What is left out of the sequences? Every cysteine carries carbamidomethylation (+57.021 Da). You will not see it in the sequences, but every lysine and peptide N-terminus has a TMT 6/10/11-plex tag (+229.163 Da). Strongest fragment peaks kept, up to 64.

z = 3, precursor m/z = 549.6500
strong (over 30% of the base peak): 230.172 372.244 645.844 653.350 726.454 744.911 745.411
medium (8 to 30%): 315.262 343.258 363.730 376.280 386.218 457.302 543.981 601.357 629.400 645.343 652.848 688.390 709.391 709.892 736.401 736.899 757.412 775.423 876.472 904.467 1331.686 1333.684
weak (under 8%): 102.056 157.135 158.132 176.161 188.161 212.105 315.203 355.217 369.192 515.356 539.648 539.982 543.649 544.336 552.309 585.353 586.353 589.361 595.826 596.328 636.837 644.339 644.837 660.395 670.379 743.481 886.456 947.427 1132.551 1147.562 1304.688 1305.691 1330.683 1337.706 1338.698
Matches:
1. INSGSSEPNRK (99%)
Theoretical neutral mass: 1645.9153 Da
Explained intensity: 60%
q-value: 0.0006
Protein: Large ribosomal subunit protein uL11 (rplK, B8G1V0)
Location: 85-95
Cleavage: one end was not made by the enzyme
Marked peaks: [(102.056, "imm(E)"), (212.105, "internal PN"), (230.172, "tag ion"), (315.203, "y(3)-NH3++"), (315.262, "a(1)"), (343.258, "b(1)"), (363.730, "y(4)-NH3++"), (372.244, "y(4)++"), (376.280, "y(1)"), (457.302, "b(2)"), (515.356, "y(2)-NH3"), (543.649, "p-H2O+++"), (543.981, "p-NH3+++"), (544.336, "b(3)"), (552.309, "y(8)++"), (595.826, "y(9)++"), (596.328, "y(9)++ 13C"), (601.357, "b(4)"), (629.400, "y(3)-NH3"), (644.339, "y(10)-NH3++"), (644.837, "y(10)-NH3++ 13C"), (652.848, "y(10)++"), (653.350, "y(10)++ 13C"), (660.395, "a(5)"), (670.379, "b(5)-H2O"), (688.390, "b(5)"), (726.454, "y(4)-NH3"), (743.481, "y(4)"), (757.412, "b(6)-H2O"), (775.423, "b(6)"), (876.472, "a(7)"), (886.456, "b(7)-H2O"), (904.467, "b(7)"), (1304.688, "y(10)"), (1305.691, "y(10) 13C")]

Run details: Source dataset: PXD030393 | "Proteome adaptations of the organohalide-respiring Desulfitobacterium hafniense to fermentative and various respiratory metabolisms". The sample comes from Desulfitobacterium hafniense DCB-2. Proteolysis: trypsin. Fragmentation was carried out by HCD, with Orbitrap Fusion Lumos as the instrument.